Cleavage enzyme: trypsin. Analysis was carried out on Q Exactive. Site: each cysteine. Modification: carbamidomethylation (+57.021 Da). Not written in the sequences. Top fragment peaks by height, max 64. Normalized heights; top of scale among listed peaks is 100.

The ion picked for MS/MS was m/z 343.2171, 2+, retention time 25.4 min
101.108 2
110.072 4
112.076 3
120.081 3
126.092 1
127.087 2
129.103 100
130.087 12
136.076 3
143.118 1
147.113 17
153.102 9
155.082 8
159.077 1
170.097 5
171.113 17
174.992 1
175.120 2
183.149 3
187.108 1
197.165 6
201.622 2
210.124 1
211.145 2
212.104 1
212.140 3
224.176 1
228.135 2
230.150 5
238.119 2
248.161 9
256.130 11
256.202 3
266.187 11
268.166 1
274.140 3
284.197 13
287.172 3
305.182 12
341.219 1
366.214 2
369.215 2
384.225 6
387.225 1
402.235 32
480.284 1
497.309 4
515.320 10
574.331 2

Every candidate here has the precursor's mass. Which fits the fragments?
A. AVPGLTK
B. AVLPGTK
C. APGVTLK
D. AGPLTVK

Answer: B (AVLPGTK). Matched b and y fragment ions: 5 for A, 8 for B, 1 for C and 1 for D.

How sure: 98%
Marked peaks: 147.113 (y1) | 248.161 (y2) | 305.182 (y3) | 402.235 (y4) | 201.622 (y4²⁺) | 515.320 (y5) | 171.113 (b2) | 284.197 (b3) | 129.103 (y1-H2O) | 130.087 (y1-NH3) | 230.150 (y2-H2O) | 287.172 (y3-H2O) | 384.225 (y4-H2O) | 497.309 (y5-H2O) | 153.102 (b2-H2O) | 266.187 (b3-H2O) | 143.118 (a2) | 256.202 (a3) | 127.087 (internal PG-CO) | 155.082 (internal PG) | 159.077 (internal GT) | 183.149 (internal LP-CO) | 211.145 (internal LP) | 238.119 (internal PGT-H2O) | 256.130 (internal PGT) | 268.166 (internal LPG) | 369.215 (internal LPGT) | 101.108 (immonium K)